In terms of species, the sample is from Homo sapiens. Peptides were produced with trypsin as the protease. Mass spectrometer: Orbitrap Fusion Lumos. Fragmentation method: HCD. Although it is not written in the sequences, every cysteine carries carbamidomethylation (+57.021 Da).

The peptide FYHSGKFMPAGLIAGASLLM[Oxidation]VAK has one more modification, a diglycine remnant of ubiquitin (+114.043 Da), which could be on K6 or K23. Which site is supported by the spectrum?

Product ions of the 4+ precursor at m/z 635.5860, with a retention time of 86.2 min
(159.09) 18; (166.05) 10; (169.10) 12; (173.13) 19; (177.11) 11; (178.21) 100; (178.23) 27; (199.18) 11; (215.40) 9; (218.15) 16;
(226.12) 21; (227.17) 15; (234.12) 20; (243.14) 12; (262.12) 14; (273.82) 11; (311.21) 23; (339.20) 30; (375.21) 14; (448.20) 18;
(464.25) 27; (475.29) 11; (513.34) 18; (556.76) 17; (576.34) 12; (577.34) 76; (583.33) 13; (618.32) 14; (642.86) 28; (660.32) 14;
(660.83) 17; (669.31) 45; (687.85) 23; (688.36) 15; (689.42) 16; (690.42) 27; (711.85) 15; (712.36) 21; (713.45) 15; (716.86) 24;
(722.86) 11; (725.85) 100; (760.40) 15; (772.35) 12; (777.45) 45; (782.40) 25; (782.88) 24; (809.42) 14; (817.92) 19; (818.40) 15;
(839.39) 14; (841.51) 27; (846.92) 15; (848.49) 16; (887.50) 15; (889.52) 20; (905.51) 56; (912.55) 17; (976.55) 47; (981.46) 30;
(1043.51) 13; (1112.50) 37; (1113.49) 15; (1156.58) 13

Answer: K6 (FYHSGK[GG]FMPAGLIAGASLLM[Oxidation]VAK). Ion evidence (y5 at 577.34, b12²⁺ at 725.85 and y9 at 905.51) fits K6, not K23.

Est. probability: 0.99
Peaks accounted for:
- y2, 218.15
- y4, 464.25
- y5, 577.34
- y6, 690.42
- y7, 777.45
- y8, 848.49
- y9, 905.51
- y10, 976.55
- b3, 448.20
- b7, 981.46
- b8, 1112.50
- b8²⁺, 556.76
- b11²⁺, 669.31
- b12²⁺, 725.85
- b13²⁺, 782.40
- y7-CH4SO, 713.45
- y9-CH4SO, 841.51
- y9-H2O, 887.50
- y10-CH4SO, 912.55
- PA internal, 169.10
- LI-CO internal, 199.18
- PAG internal, 226.12
- LI internal, 227.17
- PAGL internal, 339.20